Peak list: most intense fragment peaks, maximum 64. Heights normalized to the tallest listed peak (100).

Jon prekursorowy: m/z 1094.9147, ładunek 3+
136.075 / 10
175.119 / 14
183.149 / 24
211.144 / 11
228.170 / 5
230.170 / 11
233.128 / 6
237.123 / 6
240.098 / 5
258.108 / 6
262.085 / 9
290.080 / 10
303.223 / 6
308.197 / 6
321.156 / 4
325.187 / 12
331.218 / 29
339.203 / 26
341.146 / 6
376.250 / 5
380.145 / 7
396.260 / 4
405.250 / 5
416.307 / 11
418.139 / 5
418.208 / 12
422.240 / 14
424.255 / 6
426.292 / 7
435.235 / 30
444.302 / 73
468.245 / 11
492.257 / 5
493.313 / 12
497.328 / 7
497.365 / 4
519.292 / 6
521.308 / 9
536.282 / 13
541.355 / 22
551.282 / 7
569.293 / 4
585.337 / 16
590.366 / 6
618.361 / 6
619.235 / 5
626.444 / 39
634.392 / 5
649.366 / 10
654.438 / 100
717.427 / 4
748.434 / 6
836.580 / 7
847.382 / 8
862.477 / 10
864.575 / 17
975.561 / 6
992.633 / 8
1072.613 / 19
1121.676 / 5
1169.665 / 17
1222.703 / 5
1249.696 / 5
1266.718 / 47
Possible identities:
* [TMT6plex]-TLPIPLQETYDVC[Carbamidomethyl]EQPPPLNVLTPYR	0.99
PTMs: a TMT 6/10/11-plex tag on the N-terminus and carbamidomethylation on C13
Monoisotopic mass: 3281.7209 Da
Precursor mass error: +0.4 ppm
Cleavages seen: 17 of 25
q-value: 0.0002
Protein: Actin-binding protein WASF1 (Wasf1, Q5BJU7)
Measured neutral mass: 3281.722 Da
Order not fixed by the main ion series: P5-L6, T9-Q15, P24-Y25
Peaks accounted for:
mz,ion
136.075,imm Y
175.119,y1
183.149,internal-LP-CO
211.144,internal-LP
230.170,whole tag
240.098,internal-QE-H2O
258.108,internal-QE
262.085,internal-C[Carbamidomethyl]E-CO
290.080,internal-C[Carbamidomethyl]E
303.223,a1
308.197,internal-PIP
321.156,y2-NH3
325.187,y5^2
331.218,b1
339.203,internal-PLQ
380.145,internal-TYD
405.250,internal-PPPL
416.307,a2
418.139,internal-C[Carbamidomethyl]EQ
418.208,y3-NH3
422.240,internal-PPLN
424.255,internal-PLNV
426.292,b2-H2O
435.235,y3
444.302,b2
468.245,internal-PLQE
519.292,internal-PPPLN
521.308,internal-PPLNV
536.282,y4
541.355,b3
569.293,internal-PLQET
585.337,y10^2
618.361,internal-PPPLNV
626.444,a4
634.392,internal-PPLNVL
649.366,y5
654.438,b4
748.434,y6
836.580,a6
862.477,y7
864.575,b6
975.561,y8
992.633,b7
1072.613,y9
1121.676,b8
1169.665,y10
1249.696,y11-NH3
1266.718,y11

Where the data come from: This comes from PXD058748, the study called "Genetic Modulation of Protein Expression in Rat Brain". Organism: Rattus norvegicus. Sample details: material: whole brain. Protease used: trypsin. The mass spectrometer used was Orbitrap Fusion, with HCD as the fragmentation method.